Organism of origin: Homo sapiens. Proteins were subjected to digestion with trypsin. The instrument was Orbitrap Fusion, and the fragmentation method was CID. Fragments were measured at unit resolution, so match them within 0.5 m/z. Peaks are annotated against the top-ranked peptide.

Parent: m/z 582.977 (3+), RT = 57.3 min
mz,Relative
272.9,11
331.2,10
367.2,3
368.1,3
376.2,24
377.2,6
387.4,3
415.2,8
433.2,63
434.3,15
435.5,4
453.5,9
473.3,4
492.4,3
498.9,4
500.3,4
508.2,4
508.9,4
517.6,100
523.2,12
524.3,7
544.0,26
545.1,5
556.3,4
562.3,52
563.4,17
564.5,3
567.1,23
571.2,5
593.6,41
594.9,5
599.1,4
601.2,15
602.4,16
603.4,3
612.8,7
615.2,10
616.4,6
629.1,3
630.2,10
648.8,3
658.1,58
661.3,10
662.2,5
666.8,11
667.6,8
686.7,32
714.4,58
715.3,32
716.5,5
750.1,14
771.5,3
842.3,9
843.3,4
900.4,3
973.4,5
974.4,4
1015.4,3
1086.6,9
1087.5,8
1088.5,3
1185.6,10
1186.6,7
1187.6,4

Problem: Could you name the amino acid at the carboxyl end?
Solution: K (lysine).

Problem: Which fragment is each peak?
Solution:
272.9	b5++ or y3-H2O++
331.2	y4++
376.2	y1
377.2	y1 isotope
433.2	y2
434.3	y2 isotope
453.5	y6++
517.6	y7++
544.0	b10++
562.3	y3
563.4	y3 isotope
567.1	y8++
593.6	b11++
602.4	y9++
615.2	b6
648.8	b12-H2O++
658.1	b12++
661.3	y4
662.2	y4 isotope
666.8	y10++
686.7	b13++
714.4	b7
715.3	b7 isotope
842.3	b8
843.3	b8 isotope
973.4	b9
1086.6	b10
1185.6	b11 or y9-H2O

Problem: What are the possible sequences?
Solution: GDLEEAVQMLVEGK(tmt) (prob. 0.99)

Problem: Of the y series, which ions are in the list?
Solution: y1, y2, y3, y4, y6, y7, y8, y9 and y10.

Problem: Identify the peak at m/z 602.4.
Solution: The peak at m/z 602.4 is assigned to y9++, which represents the last 9 residues (AVQMLVEGK), charge 2+.

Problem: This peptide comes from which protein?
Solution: CUE domain-containing protein 2 (CUEDC2, Q9H467), residues 173 to 186.